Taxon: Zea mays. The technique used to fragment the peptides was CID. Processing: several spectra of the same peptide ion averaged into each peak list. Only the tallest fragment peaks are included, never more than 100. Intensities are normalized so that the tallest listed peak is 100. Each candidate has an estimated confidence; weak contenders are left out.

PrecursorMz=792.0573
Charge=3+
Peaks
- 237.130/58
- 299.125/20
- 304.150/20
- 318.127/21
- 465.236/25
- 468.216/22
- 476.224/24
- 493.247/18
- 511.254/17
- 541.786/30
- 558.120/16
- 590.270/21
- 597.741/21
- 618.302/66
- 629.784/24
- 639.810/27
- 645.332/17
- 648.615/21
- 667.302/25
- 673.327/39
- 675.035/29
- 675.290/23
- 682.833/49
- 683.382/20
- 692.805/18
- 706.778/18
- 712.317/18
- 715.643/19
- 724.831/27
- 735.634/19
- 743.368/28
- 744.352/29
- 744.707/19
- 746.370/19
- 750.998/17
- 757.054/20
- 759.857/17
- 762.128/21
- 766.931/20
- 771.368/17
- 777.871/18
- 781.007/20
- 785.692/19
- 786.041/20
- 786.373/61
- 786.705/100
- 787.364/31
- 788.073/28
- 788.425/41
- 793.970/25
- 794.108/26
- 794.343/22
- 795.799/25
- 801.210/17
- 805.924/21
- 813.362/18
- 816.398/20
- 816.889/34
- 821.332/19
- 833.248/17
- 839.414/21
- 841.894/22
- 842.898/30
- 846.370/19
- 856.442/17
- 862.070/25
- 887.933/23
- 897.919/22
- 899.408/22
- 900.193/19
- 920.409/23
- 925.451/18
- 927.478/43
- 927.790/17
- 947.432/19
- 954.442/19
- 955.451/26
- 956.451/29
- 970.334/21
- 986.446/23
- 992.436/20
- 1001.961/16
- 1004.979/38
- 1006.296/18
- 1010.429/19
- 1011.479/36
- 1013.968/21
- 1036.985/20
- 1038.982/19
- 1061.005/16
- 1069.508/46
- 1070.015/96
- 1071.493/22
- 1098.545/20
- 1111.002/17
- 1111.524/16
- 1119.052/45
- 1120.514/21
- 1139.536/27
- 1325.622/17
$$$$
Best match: HVEVQVFGDQHGNAIYLYER - near certain, 99%
Elemental formula: C107H156N30O32; Calculated mass: 2373.1502 Da; Intensity explained: 41%; Bonds covered: 16 of 19; Residues whose order the peaks leave open: Q5-V6, G8-D9, E19-R20
Peak annotations:
| m/z | ion |
|---|---|
| 786.705 | parent-NH3^3+ iso1 |
| 1070.015 | y_18^2+ iso1 |
| 618.302 | y_10^2+ |
| 786.373 | parent-NH3^3+ |
| 237.130 | b_2 |
| 1069.508 | y_18^2+ |
| 1119.052 | y_19^2+ |
| 927.478 | y_7 |
| 673.327 | y_11-H2O^2+ |
| 1004.979 | y_17^2+ |
| 1011.479 | b_9 |
| 816.889 | b_15^2+ iso1 |
| 743.368 | y_5 |
| 1139.536 | b_10 |
| 955.451 | y_16^2+ |
| 667.302 | b_12^2+ |
| 465.236 | b_4 |
| 629.784 | b_11-H2O^2+ |
| 897.919 | b_16^2+ |
| 841.894 | y_14^2+ |
| 839.414 | b_7 |
| 304.150 | y_2 |
| 786.041 | parent-H2O^3+ |
| 816.398 | b_15^2+ |
| 1098.545 | y_9 |
| 746.370 | y_19^3+ |
| 954.442 | b_17^2+ |
| 759.857 | b_14^2+ |
| 856.442 | y_6 |
| 1111.524 | a_10 |
| 1061.005 | y_18-NH3^2+ |